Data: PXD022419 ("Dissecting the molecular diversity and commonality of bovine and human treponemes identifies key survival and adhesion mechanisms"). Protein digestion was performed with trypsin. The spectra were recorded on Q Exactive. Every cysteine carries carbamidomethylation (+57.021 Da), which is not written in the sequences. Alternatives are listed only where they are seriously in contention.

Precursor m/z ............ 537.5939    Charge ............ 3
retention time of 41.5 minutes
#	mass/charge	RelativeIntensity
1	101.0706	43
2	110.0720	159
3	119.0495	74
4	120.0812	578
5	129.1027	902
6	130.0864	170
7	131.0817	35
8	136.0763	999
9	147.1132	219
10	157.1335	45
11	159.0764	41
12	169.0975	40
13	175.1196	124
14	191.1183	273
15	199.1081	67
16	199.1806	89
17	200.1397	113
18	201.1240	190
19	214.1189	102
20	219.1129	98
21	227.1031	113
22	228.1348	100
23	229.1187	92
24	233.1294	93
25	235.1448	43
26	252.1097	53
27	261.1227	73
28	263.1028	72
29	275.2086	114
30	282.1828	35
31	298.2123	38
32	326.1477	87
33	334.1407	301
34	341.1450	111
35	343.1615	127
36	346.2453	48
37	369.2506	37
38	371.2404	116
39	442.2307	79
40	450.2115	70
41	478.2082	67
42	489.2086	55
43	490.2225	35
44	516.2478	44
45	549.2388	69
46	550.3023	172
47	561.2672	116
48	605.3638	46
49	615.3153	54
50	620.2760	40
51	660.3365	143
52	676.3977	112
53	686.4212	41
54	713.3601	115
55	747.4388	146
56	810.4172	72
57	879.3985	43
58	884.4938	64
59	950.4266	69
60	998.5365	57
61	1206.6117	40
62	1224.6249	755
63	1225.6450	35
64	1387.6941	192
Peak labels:
y1 +R	175.1196
y4 +FLD	550.3023
y5 +Y	713.3601
y6 +P	810.4172
b3 +TSH	326.1477
b4 +Y	489.2086
immonium Q	101.0706
immonium H	110.0720
immonium F	120.0812
immonium Y	136.0763
Peptide: TSHYPQSPYFLDR - high, 99%
Modifications: none
Chemical formula: C74H103N19O22
Bonds covered: 6 of 12
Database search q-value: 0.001
Protein match: Beta-galactosidase (HMPREF9195_01651, A0AA87TEP4)
Residues: 328-340
Stretches of unproven order: T1-H3, P5-S7, F10-D12
Looks chimeric with: AFDLNVVYPENHAASTAAKK/4 at m/z 537.28, with y1 147.1132, b2 219.1129, y2 275.2086, b3 334.1407, y3 346.2453, b5 561.2672, y6 605.3638, b6 660.3365, y7 676.3977, y8 747.4388, y9 884.4938, y10 998.5365, y13 1387.6941